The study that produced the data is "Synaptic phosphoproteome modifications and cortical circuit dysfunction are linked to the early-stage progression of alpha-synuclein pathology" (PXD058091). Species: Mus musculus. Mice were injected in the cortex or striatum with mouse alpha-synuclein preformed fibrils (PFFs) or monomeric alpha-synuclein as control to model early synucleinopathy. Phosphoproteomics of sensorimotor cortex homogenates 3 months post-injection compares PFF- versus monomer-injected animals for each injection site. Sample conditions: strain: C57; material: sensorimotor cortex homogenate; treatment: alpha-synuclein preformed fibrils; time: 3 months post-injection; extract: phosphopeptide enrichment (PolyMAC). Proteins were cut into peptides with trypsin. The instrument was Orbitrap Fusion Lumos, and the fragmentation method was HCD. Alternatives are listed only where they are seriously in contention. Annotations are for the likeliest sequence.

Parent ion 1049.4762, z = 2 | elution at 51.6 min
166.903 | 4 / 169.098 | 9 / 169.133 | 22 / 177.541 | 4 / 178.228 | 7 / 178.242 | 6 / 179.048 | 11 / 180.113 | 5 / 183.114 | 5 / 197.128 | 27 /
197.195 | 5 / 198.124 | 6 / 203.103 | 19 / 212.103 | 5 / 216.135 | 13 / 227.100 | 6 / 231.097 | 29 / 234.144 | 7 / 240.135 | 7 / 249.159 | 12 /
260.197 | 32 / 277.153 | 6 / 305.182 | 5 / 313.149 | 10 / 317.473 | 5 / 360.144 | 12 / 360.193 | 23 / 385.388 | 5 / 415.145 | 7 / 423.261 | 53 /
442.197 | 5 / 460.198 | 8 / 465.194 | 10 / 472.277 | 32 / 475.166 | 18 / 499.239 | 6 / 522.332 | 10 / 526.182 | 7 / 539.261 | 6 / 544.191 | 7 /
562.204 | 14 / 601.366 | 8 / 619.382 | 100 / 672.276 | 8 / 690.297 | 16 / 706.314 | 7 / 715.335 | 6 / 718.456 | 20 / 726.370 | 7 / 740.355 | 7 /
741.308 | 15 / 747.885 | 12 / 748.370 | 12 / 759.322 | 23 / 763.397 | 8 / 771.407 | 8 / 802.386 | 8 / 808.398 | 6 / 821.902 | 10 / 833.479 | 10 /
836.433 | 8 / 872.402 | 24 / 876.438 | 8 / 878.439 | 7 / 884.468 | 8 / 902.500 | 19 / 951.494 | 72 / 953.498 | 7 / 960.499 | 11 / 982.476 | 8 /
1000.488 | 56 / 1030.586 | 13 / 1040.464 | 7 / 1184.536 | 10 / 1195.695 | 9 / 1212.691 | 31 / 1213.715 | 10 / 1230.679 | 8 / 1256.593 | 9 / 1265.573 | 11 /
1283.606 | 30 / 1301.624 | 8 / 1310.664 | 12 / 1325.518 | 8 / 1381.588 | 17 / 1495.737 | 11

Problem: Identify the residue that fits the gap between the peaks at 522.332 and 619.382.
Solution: Observed 97.050, residue mass 97.053, matched to proline (P).

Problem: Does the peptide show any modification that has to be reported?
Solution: Yes, it bears phosphorylation on S7 and phosphorylation on S10.

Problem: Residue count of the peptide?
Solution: The peptide has 17 residues.

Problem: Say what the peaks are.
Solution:
ion	m/z
y2	260.20
y3	423.26
y4	522.33
y5	619.38
y6	718.46
y7	833.48
y8	1000.49
b2	231.10
b3	360.14
b4	475.17
b5	562.20
b6	690.30
y8-H3PO4	902.50
y8-H2O	982.48
y9-H3PO4	1030.59
y11-H3PO4	1310.66
y13-H3PO4++	763.40
b5-H2O	544.19
b6-H2O	672.28
b7-H3PO4	759.32
b8-H3PO4	872.40
b12-H3PO4	1381.59
a2	203.10
prec-H2O++	1040.46
internal VP-CO	169.13
internal VP	197.13
internal SK-H2O	198.12
internal SK	216.14
internal PVY	360.19

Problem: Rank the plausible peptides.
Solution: TEEDSKS(+79.97)IKS(+79.97)DVPVYLK
Posterior probability: 0.98

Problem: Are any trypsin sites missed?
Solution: The missed-cleavage count is 2, with no cut after K6 and K9.